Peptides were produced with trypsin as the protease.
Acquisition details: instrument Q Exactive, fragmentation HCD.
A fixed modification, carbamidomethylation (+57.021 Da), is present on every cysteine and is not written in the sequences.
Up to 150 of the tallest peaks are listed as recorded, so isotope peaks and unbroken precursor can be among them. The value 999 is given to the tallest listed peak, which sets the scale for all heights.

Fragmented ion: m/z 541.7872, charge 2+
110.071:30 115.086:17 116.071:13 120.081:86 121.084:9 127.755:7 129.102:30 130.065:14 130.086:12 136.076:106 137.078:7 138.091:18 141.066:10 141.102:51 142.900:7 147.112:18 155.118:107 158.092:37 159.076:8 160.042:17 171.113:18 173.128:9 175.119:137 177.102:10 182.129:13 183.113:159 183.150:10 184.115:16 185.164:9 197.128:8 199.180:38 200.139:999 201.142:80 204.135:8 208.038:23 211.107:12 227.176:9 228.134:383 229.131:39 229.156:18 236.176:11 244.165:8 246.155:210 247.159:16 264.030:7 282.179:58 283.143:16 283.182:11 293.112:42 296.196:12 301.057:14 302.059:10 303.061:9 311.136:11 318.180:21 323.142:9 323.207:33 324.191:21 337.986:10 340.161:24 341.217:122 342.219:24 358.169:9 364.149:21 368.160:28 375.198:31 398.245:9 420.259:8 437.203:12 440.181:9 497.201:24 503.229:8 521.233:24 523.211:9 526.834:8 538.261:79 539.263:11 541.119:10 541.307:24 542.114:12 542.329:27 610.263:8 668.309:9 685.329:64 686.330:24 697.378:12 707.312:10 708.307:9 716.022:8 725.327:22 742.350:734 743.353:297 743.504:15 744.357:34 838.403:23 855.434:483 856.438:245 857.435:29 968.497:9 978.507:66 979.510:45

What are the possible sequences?
NLIGFYEAR
Estimated confidence: 99%

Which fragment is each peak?
- 120.081: F immonium
- 121.084: F immonium+i
- 136.076: Y immonium
- 137.078: Y immonium+i
- 158.092: y1-NH3
- 171.113: int IG
- 175.119: y1
- 199.180: int LI-CO
- 200.139: a2
- 201.142: a2+i
- 211.107: b2-NH3
- 227.176: int LI
- 228.134: b2
- 229.131: y2-NH3
- 246.155: y2
- 247.159: y2+i
- 283.143: int FY-CO
- 293.112: int YE
- 311.136: int FY
- 318.180: int IGF
- 323.207: b3-H2O
- 324.191: b3-NH3
- 341.217: b3
- 342.219: b3+i
- 358.169: y3-NH3
- 364.149: int YEA
- 368.160: int GFY
- 375.198: y3
- 440.181: int FYE
- 497.201: int GFYE
- 521.233: y4-NH3
- 538.261: y4
- 539.263: y4+i
- 668.309: y5-NH3
- 685.329: y5
- 686.330: y5+i
- 725.327: y6-NH3
- 742.350: y6
- 743.353: y6+i
- 744.357: y6+2i
- 838.403: y7-NH3
- 855.434: y7
- 856.438: y7+i
- 857.435: y7+2i

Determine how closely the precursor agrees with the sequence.
The mass error is +3.9 ppm, as the calculated m/z is 541.7851.

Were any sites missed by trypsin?
No, none.

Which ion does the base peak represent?
The signal at m/z 200.139 corresponds to a2, namely the first 2 residues (NL), charge 1+, minus CO.

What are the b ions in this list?
b2 and b3.